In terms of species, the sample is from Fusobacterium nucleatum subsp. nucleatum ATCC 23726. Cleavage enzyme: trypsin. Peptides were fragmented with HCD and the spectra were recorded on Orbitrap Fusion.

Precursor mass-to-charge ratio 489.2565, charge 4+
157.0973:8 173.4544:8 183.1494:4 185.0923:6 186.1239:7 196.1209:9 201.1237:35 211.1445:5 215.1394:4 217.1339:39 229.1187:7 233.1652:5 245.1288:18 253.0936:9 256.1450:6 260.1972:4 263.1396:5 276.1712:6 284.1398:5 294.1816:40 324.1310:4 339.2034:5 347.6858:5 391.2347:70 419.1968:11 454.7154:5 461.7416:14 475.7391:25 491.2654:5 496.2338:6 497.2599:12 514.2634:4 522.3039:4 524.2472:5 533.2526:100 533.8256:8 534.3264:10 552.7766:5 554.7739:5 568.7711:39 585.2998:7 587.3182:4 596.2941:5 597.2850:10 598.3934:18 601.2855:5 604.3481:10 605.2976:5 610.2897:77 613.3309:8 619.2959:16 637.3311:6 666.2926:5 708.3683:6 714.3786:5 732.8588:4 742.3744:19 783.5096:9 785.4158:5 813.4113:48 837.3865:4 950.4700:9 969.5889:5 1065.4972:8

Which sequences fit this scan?
DIIRDEAHDATLNVPFK
Confidence: 0.99

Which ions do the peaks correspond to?
196.1209: y3++
201.1237: a2+
215.1394: internal-TL
217.1339: internal-PF-CO
229.1187: b2+
245.1288: internal-PF
253.0936: internal-HD
276.1712: y2-H2O+
294.1816: y2+
324.1310: internal-AHD
391.2347: y3+
475.7391: b8++
514.2634: internal-IRDE
524.2472: b9-H2O++
533.2526: b9++
568.7711: b10++
587.3182: y5-NH3+
604.3481: y5+
610.2897: b11-H2O++
613.3309: b5+
619.2959: b11++
714.3786: a6+
732.8588: b13++
742.3744: b6+
785.4158: a7+
813.4113: b7+
950.4700: b8+
1065.4972: b9+

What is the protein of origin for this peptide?
Tyrosine phenol-lyase (tpl, Q8RHM6), residues 142 to 158.

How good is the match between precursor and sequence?
m/z (calc) = 489.2562; error = +0.7 ppm.

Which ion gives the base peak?
m/z 533.2526 corresponds to b9++, i.e. the first 9 residues (DIIRDEAHD), charge 2+.